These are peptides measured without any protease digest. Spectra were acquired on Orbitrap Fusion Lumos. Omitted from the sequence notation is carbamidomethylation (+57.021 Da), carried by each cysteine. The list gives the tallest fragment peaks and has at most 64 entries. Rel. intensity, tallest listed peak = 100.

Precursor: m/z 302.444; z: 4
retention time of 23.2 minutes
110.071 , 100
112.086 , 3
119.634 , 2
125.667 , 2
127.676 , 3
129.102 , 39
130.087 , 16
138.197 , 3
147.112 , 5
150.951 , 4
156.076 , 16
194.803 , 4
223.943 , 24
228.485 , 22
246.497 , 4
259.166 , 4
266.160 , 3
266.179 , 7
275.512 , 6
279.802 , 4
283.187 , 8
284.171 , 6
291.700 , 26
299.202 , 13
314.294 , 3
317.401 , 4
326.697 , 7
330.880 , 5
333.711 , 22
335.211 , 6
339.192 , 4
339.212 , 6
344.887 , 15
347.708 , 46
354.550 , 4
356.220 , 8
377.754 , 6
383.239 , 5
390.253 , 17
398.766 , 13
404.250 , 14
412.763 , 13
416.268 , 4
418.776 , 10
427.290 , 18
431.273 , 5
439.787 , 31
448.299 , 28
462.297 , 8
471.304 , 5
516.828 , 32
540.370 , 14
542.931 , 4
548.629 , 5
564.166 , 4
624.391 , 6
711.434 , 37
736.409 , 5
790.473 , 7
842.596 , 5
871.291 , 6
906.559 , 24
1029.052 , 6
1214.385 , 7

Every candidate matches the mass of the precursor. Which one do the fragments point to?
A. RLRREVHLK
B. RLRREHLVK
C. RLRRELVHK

Answer: C
The b and y ion matches total 5 for A, 5 for B and 10 for C.

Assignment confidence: 99%
Marked peaks:
110.07,H immonium
112.09,R-NH3 immonium
129.10,y1-H2O
130.09,y1-NH3
147.11,y1
194.80,b4^3+
266.16,y2-H2O
275.51,b6^3+
283.19,b4-NH3^2+
284.17,y2
291.70,b4^2+
347.71,b5-NH3^2+
356.22,b5^2+
383.24,y3
404.25,b6-NH3^2+
412.76,b6^2+
462.30,b7^2+
516.83,y8-H2O^2+
711.43,b5
906.56,b7-NH3